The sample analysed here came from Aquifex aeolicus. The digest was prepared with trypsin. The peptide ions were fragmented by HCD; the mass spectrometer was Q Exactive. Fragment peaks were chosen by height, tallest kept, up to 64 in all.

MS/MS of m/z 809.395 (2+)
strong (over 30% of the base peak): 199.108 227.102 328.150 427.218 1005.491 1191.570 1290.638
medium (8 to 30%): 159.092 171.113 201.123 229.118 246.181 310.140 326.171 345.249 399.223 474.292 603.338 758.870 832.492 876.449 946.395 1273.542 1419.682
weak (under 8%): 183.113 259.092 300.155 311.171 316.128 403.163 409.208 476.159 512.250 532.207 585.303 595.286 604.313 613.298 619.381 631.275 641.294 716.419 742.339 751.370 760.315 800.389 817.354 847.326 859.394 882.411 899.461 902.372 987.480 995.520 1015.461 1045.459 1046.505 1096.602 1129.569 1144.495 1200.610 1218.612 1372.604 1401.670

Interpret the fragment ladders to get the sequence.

A precursor at m/z 809.395 with charge 2+ means a neutral mass of 1616.775 Da.

Start at 19.018 (water plus a proton) and follow the y series from the C-terminus:
y2 246.181: +227.163 = possibly K + V
y3 345.249: +99.068 = V
y4 474.292: +129.043 = E
y5 603.338: +129.046 = E
y6 716.419: +113.081 = L/I
y7 876.449: +160.030 = C(+57.02)
y8 1005.491: +129.042 = E
y9 1191.570: +186.079 = W
y10 1290.638: +99.068 = V
y11 1419.682: +129.044 = E
Subtract the last y ion from the whole peptide (MH+): 198.10 = possibly P + T

Series: b; read from: N-terminus; start: a proton (1.007):
b2 199.108: +198.101 = possibly P + T
b3 328.150: +129.042 = E
b4 427.218: +99.068 = V
b5 613.298: +186.080 = W
b6 742.339: +129.041 = E
b7 902.372: +160.033 = C(+57.02)
b8 1015.461: +113.089 = L/I
b9 1144.495: +129.034 = E
b10 1273.542: +129.047 = E
b11 1372.604: +99.062 = V
Delta mass, final b ion to full peptide (MH+ minus water): 227.17 = possibly K + V

What the steps support is <198.101>EVWEC[+57.0215]LEEV<227.163>; they leave the rest open. Any L could be I.

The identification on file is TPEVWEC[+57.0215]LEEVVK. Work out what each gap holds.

198.101 Da is TP, whose residues add up to 198.100.
227.163 Da is VK, whose residues add up to 227.163.
The whole peptide comes to 1616.776 Da, against 1616.775 measured.

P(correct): 99%
Ions assigned: {"y(2) +VK": 246.181, "y(3) +V": 345.249, "y(4) +E": 474.292, "y(5) +E": 603.338, "y(6) +L": 716.419, "y(7) +C[+57.0215]": 876.449, "y(8) +E": 1005.491, "y(9) +W": 1191.570, "y(10) +V": 1290.638, "y(11) +E": 1419.682, "y(12)++ +P": 758.870, "b(2) +TP": 199.108, "b(3) +E": 328.150, "b(4) +V": 427.218, "b(5) +W": 613.298, "b(6) +E": 742.339, "b(7) +C[+57.0215]": 902.372, "b(8) +L": 1015.461, "b(9) +E": 1144.495, "b(10) +E": 1273.542, "b(11) +V": 1372.604, "y(8)-H2O": 987.480, "y(11)-H2O": 1401.670, "b(3)-H2O": 310.140, "b(4)-H2O": 409.208, "b(5)-H2O": 595.286, "a(2)": 171.113, "a(3)": 300.155, "a(4)": 399.223, "a(5)": 585.303, "parent-H2O++": 800.389, "internal EV-CO": 201.123, "internal PE": 227.102, "internal EV": 229.118, "internal EE": 259.092, "internal WE": 316.128, "internal PEV": 326.171, "internal EC[+57.0215]L": 403.163, "internal WEC[+57.0215]": 476.159, "internal PEVW": 512.250, "internal EC[+57.0215]LE": 532.207, "internal PEVWE": 641.294, "imm. W": 159.092}